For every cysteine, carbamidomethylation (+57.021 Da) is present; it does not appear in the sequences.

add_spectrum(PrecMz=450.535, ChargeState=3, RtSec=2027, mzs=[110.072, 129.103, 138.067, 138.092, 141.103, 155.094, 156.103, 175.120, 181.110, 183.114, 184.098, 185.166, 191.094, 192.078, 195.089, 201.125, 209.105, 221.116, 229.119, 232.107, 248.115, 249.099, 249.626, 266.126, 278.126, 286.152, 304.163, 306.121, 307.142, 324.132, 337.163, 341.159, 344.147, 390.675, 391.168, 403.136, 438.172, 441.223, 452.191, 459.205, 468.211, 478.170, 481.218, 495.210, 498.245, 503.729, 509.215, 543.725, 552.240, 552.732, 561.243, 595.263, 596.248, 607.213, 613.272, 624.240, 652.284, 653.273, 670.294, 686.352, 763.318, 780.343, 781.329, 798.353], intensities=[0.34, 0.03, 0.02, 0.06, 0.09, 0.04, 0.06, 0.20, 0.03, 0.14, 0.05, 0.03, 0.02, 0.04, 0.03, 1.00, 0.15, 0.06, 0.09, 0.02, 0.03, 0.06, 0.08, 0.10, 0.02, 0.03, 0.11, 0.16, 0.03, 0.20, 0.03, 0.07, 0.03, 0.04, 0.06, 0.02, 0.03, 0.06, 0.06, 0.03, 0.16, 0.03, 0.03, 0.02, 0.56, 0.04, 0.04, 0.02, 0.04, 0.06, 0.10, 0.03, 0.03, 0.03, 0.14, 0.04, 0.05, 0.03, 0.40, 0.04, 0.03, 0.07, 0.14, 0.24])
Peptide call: DLDAHQGN[+0.9840]GHER
Match confidence: 0.99
Modifications: deamidation on N8
Chemical formula: C53H80N20O22
Intensity explained: 80%
Bond coverage: 10 of 11
Protein: Histone deacetylase 11 (HDAC11, Q96DB2)
Residues: 179-190
Order not fixed by the main ion series: D1-L2
Explained peaks:
| m/z | ion |
|---|---|
| 110.07 | immonium H |
| 175.12 | y1 |
| 181.11 | AH-CO internal |
| 195.09 | GH internal |
| 201.13 | a2 |
| 209.11 | AH internal |
| 221.12 | y3++ |
| 229.12 | b2 |
| 249.63 | y4++ |
| 266.13 | HQ internal |
| 286.15 | y2-H2O |
| 304.16 | y2 |
| 307.14 | y5++ |
| 324.13 | DAH internal |
| 337.16 | AHQ internal |
| 344.15 | b3 |
| 390.68 | y7-H2O++ |
| 391.17 | y7-NH3++ |
| 441.22 | y3 |
| 452.19 | DAHQ internal |
| 459.21 | y8-H2O++ |
| 468.21 | y8++ |
| 481.22 | y4-NH3 |
| 495.21 | y9-NH3++ |
| 498.25 | y4 |
| 503.73 | y9++ |
| 552.24 | b5 |
| 552.73 | y10-NH3++ |
| 561.24 | y10++ |
| 595.26 | y5-H2O |
| 596.25 | y5-NH3 |
| 613.27 | y5 |
| 652.28 | y6-H2O |
| 653.27 | y6-NH3 |
| 670.29 | y6 |
| 780.34 | y7-H2O |
| 781.33 | y7-NH3 |
| 798.35 | y7 |

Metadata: The material is from Homo sapiens. The experiment used HCD for fragmentation.